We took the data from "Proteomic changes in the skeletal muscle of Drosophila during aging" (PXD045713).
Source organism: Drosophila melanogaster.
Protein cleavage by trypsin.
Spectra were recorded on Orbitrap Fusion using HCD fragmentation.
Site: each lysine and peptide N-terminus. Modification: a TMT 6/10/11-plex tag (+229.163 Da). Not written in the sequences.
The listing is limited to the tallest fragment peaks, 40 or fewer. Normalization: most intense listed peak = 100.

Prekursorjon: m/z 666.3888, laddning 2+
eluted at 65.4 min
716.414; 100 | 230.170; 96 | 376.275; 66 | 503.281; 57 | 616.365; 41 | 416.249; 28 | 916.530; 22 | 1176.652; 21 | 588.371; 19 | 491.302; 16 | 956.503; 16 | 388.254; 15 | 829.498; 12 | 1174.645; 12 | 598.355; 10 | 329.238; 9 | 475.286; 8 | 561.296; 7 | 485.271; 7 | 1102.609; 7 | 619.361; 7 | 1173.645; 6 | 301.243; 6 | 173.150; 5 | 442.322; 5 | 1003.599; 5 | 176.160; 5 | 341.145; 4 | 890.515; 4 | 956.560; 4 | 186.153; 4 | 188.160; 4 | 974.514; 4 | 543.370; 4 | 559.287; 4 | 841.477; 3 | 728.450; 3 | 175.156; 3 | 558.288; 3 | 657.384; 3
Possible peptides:
1) WSLPQDK | confident
Modifications: only the fixed ones
Elemental formula: C56[13C]8H100N12[15N]2O16
Error: -1.5 ppm
Cleavages seen: 6 of 6
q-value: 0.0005
Observed mass: 1330.763 Da
What each peak is: y1 = 376.275, y2 = 491.302, y3 = 619.361, y4 = 716.414, y5 = 829.498, y6 = 916.530, b1 = 416.249, b2 = 503.281, b3 = 616.365, b5 = 841.477, b6 = 956.503, b2-H2O = 485.271, b3-H2O = 598.355, a1 = 388.254, a2 = 475.286, a3 = 588.371, parent-H2O++ = 657.384, int PQD = 341.145, cleaved tag = 230.170
Probably mixed in: VLTANLDK, charge 2, m/z 666.42; its peaks: b2 = 442.322, b3 = 543.370, b5 = 728.450, y6 = 890.515, b7 = 956.560, y7 = 1003.599